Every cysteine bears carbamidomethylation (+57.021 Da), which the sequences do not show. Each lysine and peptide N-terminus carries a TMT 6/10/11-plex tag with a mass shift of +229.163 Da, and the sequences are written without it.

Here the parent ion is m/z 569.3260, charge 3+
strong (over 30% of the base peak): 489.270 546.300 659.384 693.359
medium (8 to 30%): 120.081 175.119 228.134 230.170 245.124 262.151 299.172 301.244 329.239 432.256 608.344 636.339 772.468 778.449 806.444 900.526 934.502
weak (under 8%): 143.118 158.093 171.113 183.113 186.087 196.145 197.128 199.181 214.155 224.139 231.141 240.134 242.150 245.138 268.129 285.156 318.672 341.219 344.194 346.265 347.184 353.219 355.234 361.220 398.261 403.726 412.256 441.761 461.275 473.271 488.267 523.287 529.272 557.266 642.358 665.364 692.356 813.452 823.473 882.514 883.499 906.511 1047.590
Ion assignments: 120.081 imm. F; 143.118 int. GI-CO; 158.093 y1-NH3; 171.113 int. GI; 175.119 y1; 186.087 int. NA; 214.155 int. IQ-CO; 228.134 int. LN; 230.170 whole tag; 242.150 int. IQ; 245.124 y2-NH3; 262.151 y2; 285.156 int. NAV; 299.172 int. GIQ; 301.244 a1; 329.239 b1; 341.219 int. LLN; 344.194 y3-NH3; 355.234 int. IQL; 361.220 y3; 412.256 int. GIQL; 432.256 y4; 441.761 y8-H2O²⁺; 461.275 a2; 489.270 b2; 529.272 y5-NH3; 546.300 y5; 608.344 a3; 636.339 b3; 642.358 y6-NH3; 659.384 y6; 665.364 a4; 693.359 b4; 772.468 y7; 778.449 a5; 806.444 b5; 882.514 y8-H2O; 883.499 y8-NH3; 900.526 y8; 906.511 a6; 934.502 b6; 1047.590 b7
Matches: {"VCFGIQLLNAVSR": 0.99}
PTMs: only the fixed ones
Theoretical neutral mass: 1704.9548 Da
Error: +0.8 ppm
Matched intensity: 90%
Cleavages seen: 12 of 12
Protein's organism: Homo sapiens
Precursor neutral mass: 1704.956 Da
Residues the ladder does not order: none

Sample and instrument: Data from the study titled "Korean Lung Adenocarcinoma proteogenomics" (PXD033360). The sample was taken from Homo sapiens. Sample details: material: lung tissue; clinical group: never-smoker lung adenocarcinoma without EGFR or ALK alteration; extract: tryptic peptides, high-pH reversed-phase fraction, global proteome; fraction: 10. Digest: trypsin. Spectra were acquired by HCD fragmentation; the instrument was Q Exactive.